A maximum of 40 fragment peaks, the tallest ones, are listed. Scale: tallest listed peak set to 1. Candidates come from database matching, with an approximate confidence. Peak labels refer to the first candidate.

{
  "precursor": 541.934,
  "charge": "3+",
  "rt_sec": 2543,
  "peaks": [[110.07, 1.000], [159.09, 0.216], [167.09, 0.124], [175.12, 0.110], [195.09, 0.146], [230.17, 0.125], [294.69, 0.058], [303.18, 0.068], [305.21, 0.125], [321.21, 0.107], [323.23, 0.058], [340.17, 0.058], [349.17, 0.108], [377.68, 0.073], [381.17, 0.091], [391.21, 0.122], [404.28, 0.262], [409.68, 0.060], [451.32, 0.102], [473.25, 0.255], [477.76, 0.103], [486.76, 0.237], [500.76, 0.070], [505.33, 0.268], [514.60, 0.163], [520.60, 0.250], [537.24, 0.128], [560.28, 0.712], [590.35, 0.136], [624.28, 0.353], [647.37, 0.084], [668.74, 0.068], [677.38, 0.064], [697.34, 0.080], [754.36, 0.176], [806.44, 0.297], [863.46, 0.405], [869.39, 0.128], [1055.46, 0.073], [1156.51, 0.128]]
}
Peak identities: 110.07 [immonium H], 560.28 [y6-CH4SO], 863.46 [b5], 624.28 [y6], 806.44 [b4], 505.33 [b2], 404.28 [b1], 473.25 [y5-CH4SO], 520.60 [parent-CH4SO+++], 159.09 [immonium W], 754.36 [y8-CH4SO], 195.09 [internal GH], 537.24 [y5], 1156.51 [y11-CH4SO], 869.39 [y9-CH4SO], 305.21 [tag ion], 167.09 [internal GH-CO], 175.12 [y1], 349.17 [y7-CH4SO++], 381.17 [y7++], 697.34 [y7-CH4SO], 377.68 [y8-CH4SO++], 1055.46 [y10-CH4SO], 500.76 [b6++], 409.68 [y8++]
Peptide call: (tmtpro)-VTWDGHSGSM(ox)AR - confident, 99%
Modified residues: a TMTpro tag on the N-terminus and oxidation on M10; Molecular formula: C62[13C]7H107N19[15N]2O22S; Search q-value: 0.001; Protein match: Splicing factor 3A subunit 1 (SF3A1, Q15459); Location: 500-511; Residues whose order the peaks leave open: W3-D4, G8-A11

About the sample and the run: The origin of the sample is Homo sapiens. Sample conditions: strain: SK-MEL-28; material: melanoma cells. Cleavage enzyme: trypsin. For these measurements the instrument was Orbitrap Exploris 480 and fragmentation was done by HCD.